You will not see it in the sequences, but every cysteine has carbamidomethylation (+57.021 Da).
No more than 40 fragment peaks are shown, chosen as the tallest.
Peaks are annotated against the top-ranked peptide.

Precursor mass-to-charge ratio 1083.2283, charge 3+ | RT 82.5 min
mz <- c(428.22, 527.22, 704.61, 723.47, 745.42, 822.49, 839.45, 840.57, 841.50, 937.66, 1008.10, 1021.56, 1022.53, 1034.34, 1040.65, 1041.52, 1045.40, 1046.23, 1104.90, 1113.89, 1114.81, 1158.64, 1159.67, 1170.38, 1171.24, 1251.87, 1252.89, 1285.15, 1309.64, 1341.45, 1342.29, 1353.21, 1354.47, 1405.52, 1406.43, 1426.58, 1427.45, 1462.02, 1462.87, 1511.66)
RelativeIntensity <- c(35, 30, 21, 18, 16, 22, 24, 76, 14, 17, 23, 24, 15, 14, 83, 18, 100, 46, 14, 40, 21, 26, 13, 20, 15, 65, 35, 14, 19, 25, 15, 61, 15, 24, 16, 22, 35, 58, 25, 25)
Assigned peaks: y19++ at 1045.40, y22++ +YIH at 1251.87, y23++ +D at 1309.64, y24++ +S at 1353.21, y25++ +F at 1426.58, y26++ +A at 1462.02, y27++ +V at 1511.66, y28+++ +P at 1040.65, b7 at 745.42, b9 +YI at 1021.56, b10 +H at 1158.64, b23++ at 1285.15, b24++ +L at 1341.45, b25+++ +Q[Deamidated] at 937.66, b19++ or y20++ at 1113.89, b10 13C at 1159.67
Potential peptides:
1) KPVAFSDYIHPVCLPDRETAASLLQ[Deamidated]AGYK (confidence 70%)
Observed mass: 3246.663 Da

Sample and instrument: The biological material was derived from Homo sapiens. Sample details: material: blood plasma, immunodepleted of 14 abundant proteins. Proteolysis: trypsin. Instrument: LTQ Orbitrap Elite, CID. Expect fragment mass errors of up to 0.5 m/z.